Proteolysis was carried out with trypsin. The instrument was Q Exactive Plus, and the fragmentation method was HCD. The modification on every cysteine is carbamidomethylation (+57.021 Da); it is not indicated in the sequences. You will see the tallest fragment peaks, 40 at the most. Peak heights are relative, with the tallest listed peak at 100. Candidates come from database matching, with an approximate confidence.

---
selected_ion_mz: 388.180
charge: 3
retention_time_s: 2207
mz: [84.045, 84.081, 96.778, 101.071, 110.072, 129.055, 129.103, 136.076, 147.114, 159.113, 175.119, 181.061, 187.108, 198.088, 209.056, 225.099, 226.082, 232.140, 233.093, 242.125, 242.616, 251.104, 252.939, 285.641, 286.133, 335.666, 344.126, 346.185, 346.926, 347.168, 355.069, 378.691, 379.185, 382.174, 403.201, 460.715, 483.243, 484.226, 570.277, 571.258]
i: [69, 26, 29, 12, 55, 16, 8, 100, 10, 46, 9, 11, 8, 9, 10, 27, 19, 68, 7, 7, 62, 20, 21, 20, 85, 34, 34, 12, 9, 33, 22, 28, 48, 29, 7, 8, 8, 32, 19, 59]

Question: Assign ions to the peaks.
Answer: y1 (175.119); y2 (232.140); y3 (347.168); y4 (484.226); y4^2 (242.616); y5 (571.258); y5^2 (286.133); y6^2 (335.666); y7^2 (379.185); y8^2 (460.715); b2-H2O (225.099); b2-NH3 (226.082); a1 (101.071); precursor-H2O^3 (382.174); internal SV-CO (159.113); internal SV (187.108); internal YS-H2O (233.093); internal YS (251.104); immonium Q-NH3 (84.045); immonium H (110.072); immonium Y (136.076)

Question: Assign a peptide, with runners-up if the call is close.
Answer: QNYSVSHN(+0.98)GR
Posterior probability: 0.99

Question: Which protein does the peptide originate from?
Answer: Colicin I receptor (cirA, P17315, Escherichia coli), residues 275 to 284.

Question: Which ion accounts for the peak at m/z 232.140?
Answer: The identity of the m/z 232.140 peak is y2: the last 2 residues (GR), charge 1+.